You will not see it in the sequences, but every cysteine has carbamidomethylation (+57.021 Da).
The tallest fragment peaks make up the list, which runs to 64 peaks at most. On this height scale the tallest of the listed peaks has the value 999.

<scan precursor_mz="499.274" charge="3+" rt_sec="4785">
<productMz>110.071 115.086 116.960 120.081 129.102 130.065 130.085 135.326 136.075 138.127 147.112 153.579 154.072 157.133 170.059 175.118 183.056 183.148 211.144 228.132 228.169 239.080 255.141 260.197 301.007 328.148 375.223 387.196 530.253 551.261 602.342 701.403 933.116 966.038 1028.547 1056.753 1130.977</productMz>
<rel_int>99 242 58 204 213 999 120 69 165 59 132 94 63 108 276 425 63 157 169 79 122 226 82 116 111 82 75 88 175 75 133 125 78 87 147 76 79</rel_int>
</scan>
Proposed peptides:
  LPWAPTEVNIDIK (confidence 99%)
Calculated monoisotopic mass: 1494.8082 Da
Share of listed intensity explained: 24%
Bond coverage: 7 of 12
Organism: Nitrospira moscoviensis
Residues the ladder does not order: L1-P2, W3-A4, P5-E7, N9-I10
Assignments: 129.102 (y1-H2O), 211.144 (b2), 183.148 (a2), 1028.547 (y9), 602.342 (y5), 147.112 (y1), 701.403 (y6), 130.085 (y1-NH3), 260.197 (y2), 375.223 (y3)

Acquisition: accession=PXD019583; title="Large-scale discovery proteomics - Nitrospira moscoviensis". Material from Nitrospira moscoviensis was analysed. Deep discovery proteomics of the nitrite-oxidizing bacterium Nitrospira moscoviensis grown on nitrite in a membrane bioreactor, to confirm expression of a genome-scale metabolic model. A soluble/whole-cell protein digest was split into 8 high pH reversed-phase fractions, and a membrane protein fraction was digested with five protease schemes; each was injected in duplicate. The sample: run type: fraction series; strain: M-1; genome: NZ_CP011801.1; material: cells; medium: NOB mineral salts medium with nitrite; setting: membrane bioreactor, steady state; extract: soluble protein fraction, high pH reversed-phase fractionated; fraction: high pH fraction 8. Protease for the digest: trypsin. Spectra were acquired on Q Exactive.